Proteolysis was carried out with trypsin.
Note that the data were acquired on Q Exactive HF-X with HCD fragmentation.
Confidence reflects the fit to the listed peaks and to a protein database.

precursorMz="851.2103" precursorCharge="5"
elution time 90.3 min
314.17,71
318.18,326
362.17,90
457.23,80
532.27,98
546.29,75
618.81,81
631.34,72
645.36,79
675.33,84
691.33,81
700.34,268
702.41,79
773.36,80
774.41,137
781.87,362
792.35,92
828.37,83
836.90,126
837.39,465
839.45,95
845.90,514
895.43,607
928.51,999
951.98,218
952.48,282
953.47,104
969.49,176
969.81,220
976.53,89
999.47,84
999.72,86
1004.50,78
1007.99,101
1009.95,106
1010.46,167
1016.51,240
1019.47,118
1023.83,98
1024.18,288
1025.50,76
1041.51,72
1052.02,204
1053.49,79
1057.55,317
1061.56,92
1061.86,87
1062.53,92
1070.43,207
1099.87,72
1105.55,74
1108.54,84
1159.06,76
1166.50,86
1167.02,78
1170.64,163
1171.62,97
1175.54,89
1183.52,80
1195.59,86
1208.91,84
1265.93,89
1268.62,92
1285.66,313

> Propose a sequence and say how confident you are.
IQNTGDYYDLYGGEKFATLAELVQYYMEHHGQLKEK (99%)

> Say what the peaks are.
895.43	y14^2
845.90	y13^2
837.39	y13-17^2
781.87	y12^2
952.48	y15^2 M+1
700.34	y11^2
1016.51	y16^2
951.98	y15^2
1070.43	b9
1052.02	y17^2
969.49	y25^3
1010.46	b18-17^2
836.90	y13-18^2
1009.95	b18-18^2
1007.99	y16-17^2
1023.83	y26^3
839.45	y7
792.35	b7
1175.54	b21^2
1265.93	y32^3
976.53	y8
1166.50	b10-17
1108.54	y18^2
691.33	y11-18^2
618.81	y10^2
773.36	y12-17^2
457.23	b4
1183.52	b10
702.41	y6
1167.02	b21-17^2
1159.06	y19^2
1105.55	y9
1099.87	y28^3
314.17	int. LAE
Probably co-isolated: AVFVDLEPTVIDEVR (2+), giving b3 318.18, b5 532.27, y5 631.34, b6 645.36, y8 928.51, y11 1285.66